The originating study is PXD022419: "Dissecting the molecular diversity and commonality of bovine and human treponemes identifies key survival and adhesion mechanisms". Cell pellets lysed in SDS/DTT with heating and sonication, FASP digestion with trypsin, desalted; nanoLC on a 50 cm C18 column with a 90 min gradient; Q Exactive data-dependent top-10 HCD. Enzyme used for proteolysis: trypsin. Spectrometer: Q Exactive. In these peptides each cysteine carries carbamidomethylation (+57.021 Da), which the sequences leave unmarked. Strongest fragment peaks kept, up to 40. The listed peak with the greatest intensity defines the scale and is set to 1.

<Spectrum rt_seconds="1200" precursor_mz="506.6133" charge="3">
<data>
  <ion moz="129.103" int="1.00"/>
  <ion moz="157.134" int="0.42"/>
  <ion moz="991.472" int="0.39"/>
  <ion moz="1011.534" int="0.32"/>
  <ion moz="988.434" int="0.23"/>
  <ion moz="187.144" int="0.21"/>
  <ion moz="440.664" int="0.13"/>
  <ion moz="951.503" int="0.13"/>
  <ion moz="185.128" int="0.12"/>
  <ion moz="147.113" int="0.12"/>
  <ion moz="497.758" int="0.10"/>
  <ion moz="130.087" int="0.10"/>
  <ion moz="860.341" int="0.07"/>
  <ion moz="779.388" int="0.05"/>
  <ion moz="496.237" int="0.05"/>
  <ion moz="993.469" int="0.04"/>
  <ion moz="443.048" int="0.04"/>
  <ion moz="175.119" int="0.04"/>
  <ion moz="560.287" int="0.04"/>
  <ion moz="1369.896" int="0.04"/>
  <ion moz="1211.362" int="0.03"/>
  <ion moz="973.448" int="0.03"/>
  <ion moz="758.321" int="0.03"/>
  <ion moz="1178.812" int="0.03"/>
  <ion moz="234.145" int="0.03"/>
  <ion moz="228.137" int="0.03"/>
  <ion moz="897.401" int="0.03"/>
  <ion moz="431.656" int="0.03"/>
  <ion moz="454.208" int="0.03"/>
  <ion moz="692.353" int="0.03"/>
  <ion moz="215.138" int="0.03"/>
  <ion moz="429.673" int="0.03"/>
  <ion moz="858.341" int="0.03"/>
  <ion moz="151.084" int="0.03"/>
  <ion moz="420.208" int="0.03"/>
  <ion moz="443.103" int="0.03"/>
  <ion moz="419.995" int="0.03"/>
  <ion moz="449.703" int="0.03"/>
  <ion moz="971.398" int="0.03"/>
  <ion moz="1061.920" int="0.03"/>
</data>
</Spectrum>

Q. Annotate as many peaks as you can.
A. 147.113 -> y1 | 234.145 -> y2 | 420.208 -> y4 | 692.353 -> y7 | 779.388 -> y8 | 991.472 -> y10 | 496.237 -> y10++ | 560.287 -> y11++ | 185.128 -> b2 | 129.103 -> y1-H2O | 130.087 -> y1-NH3 | 973.448 -> y10-H2O | 157.134 -> a2

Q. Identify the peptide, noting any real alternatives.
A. ALTIKPDSSGKDASK
Match confidence: very strong, 99%

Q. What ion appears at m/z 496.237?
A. That peak, m/z 496.237, is y10++: the last 10 residues (PDSSGKDASK), charge 2+.